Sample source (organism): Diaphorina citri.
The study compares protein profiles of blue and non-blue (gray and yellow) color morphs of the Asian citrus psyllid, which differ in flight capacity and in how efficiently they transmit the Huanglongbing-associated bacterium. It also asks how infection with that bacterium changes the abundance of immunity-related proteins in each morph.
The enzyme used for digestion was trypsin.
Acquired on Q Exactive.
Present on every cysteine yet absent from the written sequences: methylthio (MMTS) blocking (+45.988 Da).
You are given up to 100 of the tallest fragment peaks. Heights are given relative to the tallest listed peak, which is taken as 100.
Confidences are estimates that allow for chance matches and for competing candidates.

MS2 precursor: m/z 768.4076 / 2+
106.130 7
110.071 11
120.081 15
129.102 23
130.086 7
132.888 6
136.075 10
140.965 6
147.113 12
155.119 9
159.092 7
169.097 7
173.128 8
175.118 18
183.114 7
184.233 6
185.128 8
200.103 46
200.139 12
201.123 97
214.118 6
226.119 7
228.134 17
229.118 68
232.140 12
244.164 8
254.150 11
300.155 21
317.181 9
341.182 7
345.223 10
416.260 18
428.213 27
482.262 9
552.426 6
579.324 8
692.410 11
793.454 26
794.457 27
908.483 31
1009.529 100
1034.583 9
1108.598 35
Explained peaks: immonium Y 136.075 | y1 175.118 | internal IA 185.128 | internal AQ 200.103 | internal QV-CO 200.139 | a2 201.123 | internal QV 228.134 | b2 229.118 | y2 232.140 | b3 300.155 | y3 345.223 | y4 416.260 | b4 428.213 | y5 579.324 | y6 692.410 | y7 793.454 | y7 iso1 794.457 | y8 908.483 | y9 1009.529 | y10 1108.598
ID: DIAQVTN[+0.9840]TIYALGR
Reliability: 99%
PTMs: deamidation on N7
Chemical formula: C67H110N18O23
Theoretical neutral mass: 1534.7991 Da
Precursor mass error: +1.0 ppm
Share of listed intensity explained: 75%
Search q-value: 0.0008
Protein: Transgelin (LOC103518515, A0A1S3DH29)
Location: 107-120
Protein's organism: Diaphorina citri
Precursor neutral mass: 1534.801 Da